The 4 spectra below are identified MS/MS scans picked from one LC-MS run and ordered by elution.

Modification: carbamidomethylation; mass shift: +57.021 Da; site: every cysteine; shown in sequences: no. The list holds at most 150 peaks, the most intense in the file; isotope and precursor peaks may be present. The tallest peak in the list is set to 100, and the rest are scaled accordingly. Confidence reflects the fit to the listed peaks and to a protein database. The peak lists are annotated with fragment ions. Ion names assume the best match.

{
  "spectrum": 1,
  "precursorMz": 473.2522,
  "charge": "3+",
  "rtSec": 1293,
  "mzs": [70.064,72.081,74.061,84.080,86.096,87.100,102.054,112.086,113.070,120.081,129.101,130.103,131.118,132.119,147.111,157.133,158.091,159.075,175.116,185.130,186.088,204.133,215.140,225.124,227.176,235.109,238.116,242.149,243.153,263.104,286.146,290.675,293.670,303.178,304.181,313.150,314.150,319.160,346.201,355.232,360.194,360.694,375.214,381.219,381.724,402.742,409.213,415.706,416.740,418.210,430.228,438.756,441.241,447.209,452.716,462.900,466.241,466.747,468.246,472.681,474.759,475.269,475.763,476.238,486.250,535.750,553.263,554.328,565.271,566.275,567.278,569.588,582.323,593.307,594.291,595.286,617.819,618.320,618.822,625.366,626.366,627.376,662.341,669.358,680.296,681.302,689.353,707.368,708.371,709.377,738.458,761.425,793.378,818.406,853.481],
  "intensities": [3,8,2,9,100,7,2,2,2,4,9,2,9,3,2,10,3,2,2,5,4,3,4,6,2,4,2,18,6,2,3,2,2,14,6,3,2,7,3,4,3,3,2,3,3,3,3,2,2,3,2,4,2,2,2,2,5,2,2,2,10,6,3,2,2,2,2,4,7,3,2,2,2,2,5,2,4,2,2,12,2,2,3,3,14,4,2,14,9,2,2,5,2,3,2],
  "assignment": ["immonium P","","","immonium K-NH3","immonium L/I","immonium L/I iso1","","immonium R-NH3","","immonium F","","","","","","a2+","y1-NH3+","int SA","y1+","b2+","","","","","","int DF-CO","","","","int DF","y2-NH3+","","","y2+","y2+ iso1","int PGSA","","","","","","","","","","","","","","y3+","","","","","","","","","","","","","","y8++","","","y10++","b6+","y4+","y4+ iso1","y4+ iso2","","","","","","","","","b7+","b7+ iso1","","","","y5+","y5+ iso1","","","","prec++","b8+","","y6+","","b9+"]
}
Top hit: ALKPGSALDFDQR (confidence 99%)
PTMs: none | Calculated mass: 1416.7361 Da | Backbone bonds with an ion: 10 of 12 | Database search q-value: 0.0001 | Neutral mass: 1416.735 Da

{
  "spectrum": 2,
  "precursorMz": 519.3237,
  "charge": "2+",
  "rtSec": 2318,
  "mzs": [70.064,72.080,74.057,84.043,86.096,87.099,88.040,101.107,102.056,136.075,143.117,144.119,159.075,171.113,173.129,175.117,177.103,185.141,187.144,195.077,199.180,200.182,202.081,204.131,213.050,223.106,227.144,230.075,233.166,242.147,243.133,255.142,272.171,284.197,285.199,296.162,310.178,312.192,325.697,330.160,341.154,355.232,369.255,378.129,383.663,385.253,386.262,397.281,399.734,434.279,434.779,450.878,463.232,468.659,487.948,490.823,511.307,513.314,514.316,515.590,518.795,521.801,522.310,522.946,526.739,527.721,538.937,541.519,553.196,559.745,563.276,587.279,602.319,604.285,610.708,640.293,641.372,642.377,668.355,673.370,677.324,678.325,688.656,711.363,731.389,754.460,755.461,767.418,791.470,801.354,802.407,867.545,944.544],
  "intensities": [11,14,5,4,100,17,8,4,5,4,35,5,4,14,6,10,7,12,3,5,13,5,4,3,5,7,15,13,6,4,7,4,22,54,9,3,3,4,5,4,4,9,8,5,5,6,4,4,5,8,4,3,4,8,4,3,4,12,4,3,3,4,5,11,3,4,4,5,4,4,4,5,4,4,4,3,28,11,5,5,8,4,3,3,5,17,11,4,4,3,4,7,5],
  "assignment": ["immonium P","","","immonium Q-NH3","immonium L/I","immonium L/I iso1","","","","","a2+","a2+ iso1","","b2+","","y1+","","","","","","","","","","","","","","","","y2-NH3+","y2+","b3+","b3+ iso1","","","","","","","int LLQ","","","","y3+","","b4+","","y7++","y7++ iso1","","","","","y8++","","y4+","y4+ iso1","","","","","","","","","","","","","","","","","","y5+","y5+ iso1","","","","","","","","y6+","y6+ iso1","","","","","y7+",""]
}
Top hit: GLLLQQLPR (confidence 99%)
PTMs: none | Calculated mass: 1036.6393 Da | Backbone bonds with an ion: 8 of 8 | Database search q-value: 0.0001 | Neutral mass: 1036.633 Da

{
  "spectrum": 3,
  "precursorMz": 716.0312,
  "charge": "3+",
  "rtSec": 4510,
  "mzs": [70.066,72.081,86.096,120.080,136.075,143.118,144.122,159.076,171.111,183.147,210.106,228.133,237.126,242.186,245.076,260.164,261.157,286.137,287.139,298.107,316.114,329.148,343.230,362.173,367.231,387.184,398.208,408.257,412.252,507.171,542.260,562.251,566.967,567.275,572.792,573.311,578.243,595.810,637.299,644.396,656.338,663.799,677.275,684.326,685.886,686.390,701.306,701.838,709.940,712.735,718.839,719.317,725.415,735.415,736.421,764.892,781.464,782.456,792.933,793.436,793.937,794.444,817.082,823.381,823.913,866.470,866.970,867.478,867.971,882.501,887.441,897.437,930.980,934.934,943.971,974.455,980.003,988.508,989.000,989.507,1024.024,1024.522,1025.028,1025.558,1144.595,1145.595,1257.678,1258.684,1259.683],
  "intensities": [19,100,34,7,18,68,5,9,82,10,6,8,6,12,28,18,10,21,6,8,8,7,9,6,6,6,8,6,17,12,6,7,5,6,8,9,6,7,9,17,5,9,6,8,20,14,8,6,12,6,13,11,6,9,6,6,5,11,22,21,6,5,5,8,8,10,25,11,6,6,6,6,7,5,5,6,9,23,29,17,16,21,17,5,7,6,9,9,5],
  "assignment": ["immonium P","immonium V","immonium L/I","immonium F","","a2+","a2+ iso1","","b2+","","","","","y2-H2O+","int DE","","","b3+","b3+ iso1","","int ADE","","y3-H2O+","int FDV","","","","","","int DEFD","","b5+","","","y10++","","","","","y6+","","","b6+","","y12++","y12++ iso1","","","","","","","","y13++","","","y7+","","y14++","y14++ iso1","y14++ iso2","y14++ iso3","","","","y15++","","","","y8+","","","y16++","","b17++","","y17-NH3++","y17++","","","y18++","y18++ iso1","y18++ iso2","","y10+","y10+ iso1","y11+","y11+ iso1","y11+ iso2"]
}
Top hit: VADEFDVLIDFTHPSVTLK (confidence 99%)
PTMs: none | Calculated mass: 2145.0994 Da | Backbone bonds with an ion: 13 of 18 | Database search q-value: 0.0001 | Neutral mass: 2145.072 Da

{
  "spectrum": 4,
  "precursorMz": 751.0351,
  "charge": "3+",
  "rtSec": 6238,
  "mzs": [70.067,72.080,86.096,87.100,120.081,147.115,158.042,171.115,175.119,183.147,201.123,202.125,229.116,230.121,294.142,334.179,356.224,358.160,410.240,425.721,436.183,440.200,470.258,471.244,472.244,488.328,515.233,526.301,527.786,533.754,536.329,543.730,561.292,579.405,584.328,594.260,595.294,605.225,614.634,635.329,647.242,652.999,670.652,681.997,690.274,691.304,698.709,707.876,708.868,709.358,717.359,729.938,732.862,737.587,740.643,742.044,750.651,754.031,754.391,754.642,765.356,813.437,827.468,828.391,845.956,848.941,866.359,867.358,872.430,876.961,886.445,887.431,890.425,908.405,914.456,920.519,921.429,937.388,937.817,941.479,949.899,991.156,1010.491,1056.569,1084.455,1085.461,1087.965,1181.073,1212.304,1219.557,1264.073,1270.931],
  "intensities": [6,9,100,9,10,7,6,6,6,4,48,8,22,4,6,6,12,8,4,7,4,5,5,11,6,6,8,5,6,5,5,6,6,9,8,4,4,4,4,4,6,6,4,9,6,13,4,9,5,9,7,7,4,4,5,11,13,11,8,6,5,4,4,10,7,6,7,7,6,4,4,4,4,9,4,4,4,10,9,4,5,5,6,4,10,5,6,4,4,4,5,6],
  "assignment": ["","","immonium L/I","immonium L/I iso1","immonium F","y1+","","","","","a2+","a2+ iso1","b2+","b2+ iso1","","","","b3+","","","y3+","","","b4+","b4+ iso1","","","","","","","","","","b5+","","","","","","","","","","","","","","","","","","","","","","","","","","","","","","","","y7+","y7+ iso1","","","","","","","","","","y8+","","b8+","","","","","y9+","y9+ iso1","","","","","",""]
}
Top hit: DIEIIDLELIFADLDSCEK (confidence 99%)
PTMs: only the fixed ones | Calculated mass: 2250.0977 Da | Backbone bonds with an ion: 10 of 18 | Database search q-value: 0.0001 | Neutral mass: 2250.083 Da

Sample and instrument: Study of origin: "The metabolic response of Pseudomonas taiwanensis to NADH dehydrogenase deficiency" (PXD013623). Species of origin: Pseudomonas taiwanensis. Conditions of this sample: strain: VLB120; material: cells. The digesting enzyme was trypsin. Spectra from 6550 iFunnel Q-TOF LC/MS.